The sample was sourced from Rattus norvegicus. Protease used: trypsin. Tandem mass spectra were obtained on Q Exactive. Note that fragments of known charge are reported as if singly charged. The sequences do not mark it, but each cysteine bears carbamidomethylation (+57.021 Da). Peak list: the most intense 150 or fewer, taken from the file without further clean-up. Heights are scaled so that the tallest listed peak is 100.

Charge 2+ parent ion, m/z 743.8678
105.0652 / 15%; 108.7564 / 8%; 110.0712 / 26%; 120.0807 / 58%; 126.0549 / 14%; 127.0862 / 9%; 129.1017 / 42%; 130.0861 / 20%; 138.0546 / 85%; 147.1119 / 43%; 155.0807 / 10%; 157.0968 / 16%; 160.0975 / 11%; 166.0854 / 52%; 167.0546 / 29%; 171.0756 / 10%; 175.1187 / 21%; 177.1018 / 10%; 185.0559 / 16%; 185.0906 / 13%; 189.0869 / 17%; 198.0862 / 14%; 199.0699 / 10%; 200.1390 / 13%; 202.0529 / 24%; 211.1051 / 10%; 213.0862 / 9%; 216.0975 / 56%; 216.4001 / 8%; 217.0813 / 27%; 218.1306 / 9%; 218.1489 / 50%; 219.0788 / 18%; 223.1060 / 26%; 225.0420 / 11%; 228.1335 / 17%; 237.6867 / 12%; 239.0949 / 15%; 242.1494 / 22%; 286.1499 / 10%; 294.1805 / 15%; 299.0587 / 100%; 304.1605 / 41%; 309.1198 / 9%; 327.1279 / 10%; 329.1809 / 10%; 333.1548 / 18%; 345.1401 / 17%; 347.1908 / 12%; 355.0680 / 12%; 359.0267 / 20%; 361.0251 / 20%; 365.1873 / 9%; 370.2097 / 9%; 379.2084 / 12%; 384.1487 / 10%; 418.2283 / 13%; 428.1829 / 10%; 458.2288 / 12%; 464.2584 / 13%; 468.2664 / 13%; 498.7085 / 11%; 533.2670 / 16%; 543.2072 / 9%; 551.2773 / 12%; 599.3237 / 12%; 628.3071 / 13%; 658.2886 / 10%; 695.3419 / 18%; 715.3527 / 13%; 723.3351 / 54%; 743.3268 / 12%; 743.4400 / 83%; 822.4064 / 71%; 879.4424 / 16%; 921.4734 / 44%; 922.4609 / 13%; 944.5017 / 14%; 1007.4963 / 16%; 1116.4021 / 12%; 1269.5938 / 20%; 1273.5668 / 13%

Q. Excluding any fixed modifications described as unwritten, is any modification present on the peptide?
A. Modifications to report: none.

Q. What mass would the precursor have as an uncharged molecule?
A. 1485.721 Da, obtained as 2 × (m/z − 1.00728).

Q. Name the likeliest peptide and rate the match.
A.
#1 SEQLQHVVQSQGF 99%

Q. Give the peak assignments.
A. 822.4064 = b7 | 120.0807 = Imm-F | 723.3351 = b6 | 166.0854 = y1 | 921.4734 = b8 | 217.0813 = b2 | 110.0712 = Imm-H | 223.1060 = y2 | 333.1548 = y3-18 | 695.3419 = a6 | 345.1401 = b3 | 189.0869 = a2 | 464.2584 = internal QHVV | 458.2288 = b4 | 379.2084 = internal LQH | 327.1279 = b3-18 | 199.0699 = b2-18 | 370.2097 = internal QLQ

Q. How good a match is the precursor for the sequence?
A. -0.1 ppm, based on a calculated m/z of 743.8679.

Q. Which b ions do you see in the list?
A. b2, b3, b4, b6, b7 and b8.